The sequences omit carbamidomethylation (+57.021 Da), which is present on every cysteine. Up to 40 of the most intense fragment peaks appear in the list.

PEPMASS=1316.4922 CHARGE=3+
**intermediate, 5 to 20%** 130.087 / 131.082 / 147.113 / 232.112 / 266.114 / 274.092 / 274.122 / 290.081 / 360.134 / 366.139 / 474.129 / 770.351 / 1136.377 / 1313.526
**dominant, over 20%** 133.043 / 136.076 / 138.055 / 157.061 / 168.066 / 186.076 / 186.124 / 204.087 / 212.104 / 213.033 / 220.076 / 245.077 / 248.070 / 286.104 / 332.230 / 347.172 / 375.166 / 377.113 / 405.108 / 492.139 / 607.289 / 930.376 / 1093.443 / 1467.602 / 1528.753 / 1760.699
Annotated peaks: {"147.113": "y1 +K", "332.230": "y3 +GK", "607.289": "y5 +CD", "770.351": "y6 +Y", "930.376": "y7 +C", "1093.443": "y8 +Y", "1313.526": "y10 +GY", "1467.602": "y12 +PG", "248.070": "b2 +SC", "377.113": "b3 +E", "492.139": "b4 +D", "130.087": "y1-NH3", "474.129": "b4-H2O", "220.076": "a2", "186.124": "int. GK", "212.104": "int. PGG", "245.077": "int. ED", "274.122": "int. LC", "290.081": "int. CE", "360.134": "int. CAQ", "375.166": "int. NYP", "405.108": "int. CED", "133.043": "C(cam) immonium", "136.076": "Y immonium"}
Likeliest peptide: SCEDVDECSENM[+15.9949]CAQLCVNYPGGYYCYCDGKK [90%]
Formula: C159H235N43O61S7
Calculated monoisotopic mass: 3946.4654 Da
Share of listed intensity explained: 61%
Bond coverage: 11 of 31
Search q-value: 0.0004
Protein: Vitamin K-dependent protein S (PROS1, A0A3Q2HAN3)
Protein positions: 477-508
Residues whose order the peaks leave open: S1-C2, V5-Y20, P21-G22, G23-Y24, C28-D29, G30-K31

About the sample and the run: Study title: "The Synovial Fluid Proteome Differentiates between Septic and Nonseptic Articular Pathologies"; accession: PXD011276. The biological source of the sample is Equus caballus. Cleavage enzyme: trypsin. Tandem mass spectra were obtained on Q Exactive.